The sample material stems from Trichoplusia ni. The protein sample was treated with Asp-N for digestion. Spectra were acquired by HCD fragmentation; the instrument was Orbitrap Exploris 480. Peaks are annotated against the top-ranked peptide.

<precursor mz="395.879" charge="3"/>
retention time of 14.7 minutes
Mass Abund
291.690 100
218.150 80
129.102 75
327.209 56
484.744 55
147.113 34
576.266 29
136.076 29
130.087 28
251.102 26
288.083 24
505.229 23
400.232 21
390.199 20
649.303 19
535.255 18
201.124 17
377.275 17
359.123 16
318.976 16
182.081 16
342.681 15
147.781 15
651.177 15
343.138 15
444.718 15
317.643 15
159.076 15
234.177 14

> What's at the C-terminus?
Lysine, K.

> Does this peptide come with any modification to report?
Yes, the peptide has deamidation on N7.

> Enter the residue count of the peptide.
A total of 11 residues.

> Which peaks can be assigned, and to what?
y1-18 129.10 | y1-17 130.09 | y1 147.11 | y2-17 201.12 | y2 218.15 | internal N(deam)GD 288.08 | internal AN(deam)GD 359.12 | y4 390.20 | b3 400.23 | b9^2 484.74 | y5 505.23 | y6 576.27

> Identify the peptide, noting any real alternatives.
DRKPLAN(deam)GDAK (99%)

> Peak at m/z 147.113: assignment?
That's y1 at m/z 147.113, in other words the last residue (K), charge 1+.